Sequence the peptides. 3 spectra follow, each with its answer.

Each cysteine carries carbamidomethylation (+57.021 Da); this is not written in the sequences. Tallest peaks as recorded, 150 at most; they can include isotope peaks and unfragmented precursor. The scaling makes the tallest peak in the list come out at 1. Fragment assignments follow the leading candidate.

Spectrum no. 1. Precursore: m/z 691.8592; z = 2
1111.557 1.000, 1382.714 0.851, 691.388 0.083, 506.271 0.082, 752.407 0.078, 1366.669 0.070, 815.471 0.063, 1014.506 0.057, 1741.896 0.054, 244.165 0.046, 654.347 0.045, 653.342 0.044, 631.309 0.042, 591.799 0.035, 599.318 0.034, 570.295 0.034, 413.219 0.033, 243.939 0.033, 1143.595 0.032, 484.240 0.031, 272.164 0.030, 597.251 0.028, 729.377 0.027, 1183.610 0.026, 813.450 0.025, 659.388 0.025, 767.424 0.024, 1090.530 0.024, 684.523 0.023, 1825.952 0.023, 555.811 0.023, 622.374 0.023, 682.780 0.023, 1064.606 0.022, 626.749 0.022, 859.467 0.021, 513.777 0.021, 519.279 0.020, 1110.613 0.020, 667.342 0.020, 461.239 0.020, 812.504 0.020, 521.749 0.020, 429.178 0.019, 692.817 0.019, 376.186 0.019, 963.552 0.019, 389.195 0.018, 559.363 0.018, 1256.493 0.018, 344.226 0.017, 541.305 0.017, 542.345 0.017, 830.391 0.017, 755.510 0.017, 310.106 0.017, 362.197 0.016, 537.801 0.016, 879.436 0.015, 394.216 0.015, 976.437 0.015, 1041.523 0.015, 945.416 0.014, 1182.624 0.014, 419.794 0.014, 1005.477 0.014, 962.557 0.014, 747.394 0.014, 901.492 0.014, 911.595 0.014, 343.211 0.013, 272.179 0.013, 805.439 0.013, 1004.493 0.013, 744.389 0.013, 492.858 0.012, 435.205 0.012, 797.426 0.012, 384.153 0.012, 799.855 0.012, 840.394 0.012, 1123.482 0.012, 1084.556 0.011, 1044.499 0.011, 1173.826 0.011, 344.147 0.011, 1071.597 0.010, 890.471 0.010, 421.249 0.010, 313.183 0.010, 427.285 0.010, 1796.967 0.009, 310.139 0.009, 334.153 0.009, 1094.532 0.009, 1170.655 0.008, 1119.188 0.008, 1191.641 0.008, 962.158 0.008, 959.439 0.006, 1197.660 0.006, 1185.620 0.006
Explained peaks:
343.211 y3 +APR
506.271 y4 +Y
653.342 y5 +F
752.407 y6 +V
1014.506 y8 +DF
591.799 y10^2+ +AP
272.164 b2 +K(lac)A
484.240 b4 +PD
631.309 b5 +F
1111.557 b9
1094.532 b9-NH3
244.165 a2
1382.714 precursor
First choice: K(lac)APDFVFYAPR, fairly high, 90%
Error: +0.6 ppm
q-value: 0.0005

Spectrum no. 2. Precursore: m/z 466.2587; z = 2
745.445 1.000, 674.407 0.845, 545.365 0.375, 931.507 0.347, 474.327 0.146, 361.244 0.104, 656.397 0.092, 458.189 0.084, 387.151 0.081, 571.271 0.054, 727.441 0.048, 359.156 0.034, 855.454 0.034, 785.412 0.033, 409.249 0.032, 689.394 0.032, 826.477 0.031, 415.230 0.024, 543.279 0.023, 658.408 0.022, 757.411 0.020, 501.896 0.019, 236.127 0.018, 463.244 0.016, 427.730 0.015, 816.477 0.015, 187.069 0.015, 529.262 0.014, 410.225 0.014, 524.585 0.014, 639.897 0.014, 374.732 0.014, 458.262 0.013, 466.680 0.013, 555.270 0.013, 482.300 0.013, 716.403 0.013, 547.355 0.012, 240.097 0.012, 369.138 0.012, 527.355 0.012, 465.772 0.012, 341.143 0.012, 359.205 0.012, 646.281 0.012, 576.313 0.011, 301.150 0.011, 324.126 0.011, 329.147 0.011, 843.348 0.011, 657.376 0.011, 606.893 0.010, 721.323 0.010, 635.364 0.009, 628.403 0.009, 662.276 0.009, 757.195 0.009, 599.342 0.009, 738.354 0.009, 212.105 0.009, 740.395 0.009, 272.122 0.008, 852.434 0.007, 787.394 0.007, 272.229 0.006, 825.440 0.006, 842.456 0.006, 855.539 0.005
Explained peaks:
361.244 y2 +K(hib)K
474.327 y3 +I
545.365 y4 +A
674.407 y5 +E
745.445 y6 +A
816.477 y7 +A
187.069 b2 +DA
387.151 b4 +AE
458.189 b5 +A
571.271 b6 +I
785.412 b7 +K(hib)
527.355 y4-H2O
656.397 y5-H2O
657.376 y5-NH3
727.441 y6-H2O
240.097 b3-H2O
369.138 b4-H2O
359.156 a4
543.279 a6
757.411 a7
931.507 precursor
272.122 int. AAE
First choice: DAAEAIK(hib)K, fairly high, 85% or anything else, very low, 15%
Error: +0.7 ppm
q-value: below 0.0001

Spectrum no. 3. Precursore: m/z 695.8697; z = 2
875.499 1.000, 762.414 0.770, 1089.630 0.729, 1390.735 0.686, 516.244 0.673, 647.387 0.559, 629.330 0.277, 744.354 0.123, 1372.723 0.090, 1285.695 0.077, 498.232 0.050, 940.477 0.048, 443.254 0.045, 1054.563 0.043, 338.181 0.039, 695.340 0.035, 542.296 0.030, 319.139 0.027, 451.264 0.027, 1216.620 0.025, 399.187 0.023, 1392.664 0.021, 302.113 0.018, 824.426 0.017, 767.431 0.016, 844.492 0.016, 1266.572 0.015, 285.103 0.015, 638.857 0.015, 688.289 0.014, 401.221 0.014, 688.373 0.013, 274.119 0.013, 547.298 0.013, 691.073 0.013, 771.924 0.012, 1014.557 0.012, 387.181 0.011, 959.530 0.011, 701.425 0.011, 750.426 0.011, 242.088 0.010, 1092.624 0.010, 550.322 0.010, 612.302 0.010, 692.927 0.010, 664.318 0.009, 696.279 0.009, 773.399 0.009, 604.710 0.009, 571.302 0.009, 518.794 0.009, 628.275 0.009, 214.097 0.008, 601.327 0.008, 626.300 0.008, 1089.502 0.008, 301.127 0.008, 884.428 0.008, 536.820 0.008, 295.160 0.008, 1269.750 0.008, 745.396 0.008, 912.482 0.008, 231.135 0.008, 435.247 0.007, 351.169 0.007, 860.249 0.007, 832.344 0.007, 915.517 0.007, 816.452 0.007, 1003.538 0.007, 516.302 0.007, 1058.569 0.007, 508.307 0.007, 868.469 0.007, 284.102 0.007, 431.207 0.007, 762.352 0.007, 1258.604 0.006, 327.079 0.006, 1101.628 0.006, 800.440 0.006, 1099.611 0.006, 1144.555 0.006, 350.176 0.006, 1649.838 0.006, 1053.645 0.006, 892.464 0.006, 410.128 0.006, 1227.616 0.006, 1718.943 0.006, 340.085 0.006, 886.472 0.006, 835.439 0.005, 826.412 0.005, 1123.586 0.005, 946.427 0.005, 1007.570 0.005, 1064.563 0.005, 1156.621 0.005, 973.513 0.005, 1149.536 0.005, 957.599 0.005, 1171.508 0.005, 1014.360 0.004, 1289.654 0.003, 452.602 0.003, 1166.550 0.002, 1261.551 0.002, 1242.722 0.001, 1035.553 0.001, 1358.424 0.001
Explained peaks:
338.181 y2 +YR
451.264 y3 +L
647.387 y5 +PV
762.414 y6 +D
875.499 y7 +L
1089.630 y8 +K(hib)
302.113 b2 +DW
516.244 b3 +K(hib)
629.330 b4 +L
744.354 b5 +D
940.477 b7 +PV
1216.620 b9 +LY
745.396 y6-NH3
284.102 b2-H2O
498.232 b3-H2O
612.302 b4-NH3
1035.553 b8-H2O
274.119 a2
912.482 a7
1390.735 precursor
401.221 int. WK(hib)
First choice: DWK(hib)LDPVLYR, fairly high, 90%
Error: -3.2 ppm
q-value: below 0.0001

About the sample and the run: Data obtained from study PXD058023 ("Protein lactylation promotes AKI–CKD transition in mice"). The sample was sourced from Mus musculus. Digestion protease: trypsin. Spectra were acquired on timsTOF Pro. Note that fragments of known charge are reported as if singly charged.